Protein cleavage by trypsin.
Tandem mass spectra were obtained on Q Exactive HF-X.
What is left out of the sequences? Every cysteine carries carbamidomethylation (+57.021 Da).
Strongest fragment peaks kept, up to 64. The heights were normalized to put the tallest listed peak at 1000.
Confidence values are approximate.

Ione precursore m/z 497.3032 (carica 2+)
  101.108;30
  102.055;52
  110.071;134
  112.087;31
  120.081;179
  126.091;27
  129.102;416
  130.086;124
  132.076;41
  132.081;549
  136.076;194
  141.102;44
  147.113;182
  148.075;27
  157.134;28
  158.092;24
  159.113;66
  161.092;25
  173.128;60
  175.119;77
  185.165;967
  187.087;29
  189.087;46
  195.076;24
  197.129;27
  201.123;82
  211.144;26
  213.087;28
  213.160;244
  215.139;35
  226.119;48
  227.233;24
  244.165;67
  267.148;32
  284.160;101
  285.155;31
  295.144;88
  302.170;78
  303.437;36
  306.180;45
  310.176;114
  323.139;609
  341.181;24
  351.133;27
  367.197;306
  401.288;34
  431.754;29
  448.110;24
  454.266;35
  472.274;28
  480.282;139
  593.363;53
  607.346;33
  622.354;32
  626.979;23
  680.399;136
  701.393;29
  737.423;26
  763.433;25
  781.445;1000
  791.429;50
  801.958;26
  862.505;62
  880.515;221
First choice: IVTSLLGYK
Chance of being right: 99%
Mods: none
Formula: C47H80N10O13
Calculated monoisotopic mass: 992.5906 Da
Share of listed intensity explained: 62%
Observed mass: 992.592 Da
Matched peaks:
101.11 → imm(K)
129.10 → y1-H2O
130.09 → y1-NH3
136.08 → imm(Y)
147.11 → y1
161.09 → int. TS-CO
173.13 → int. VT-CO
185.17 → a2
189.09 → int. TS
201.12 → int. VT
213.16 → b2
284.16 → int. TSL-H2O
302.17 → int. TSL
310.18 → y2
367.20 → y3
431.75 → y8-H2O++
480.28 → y4
593.36 → y5
680.40 → y6
763.43 → y7-H2O
781.45 → y7
862.51 → y8-H2O
880.52 → y8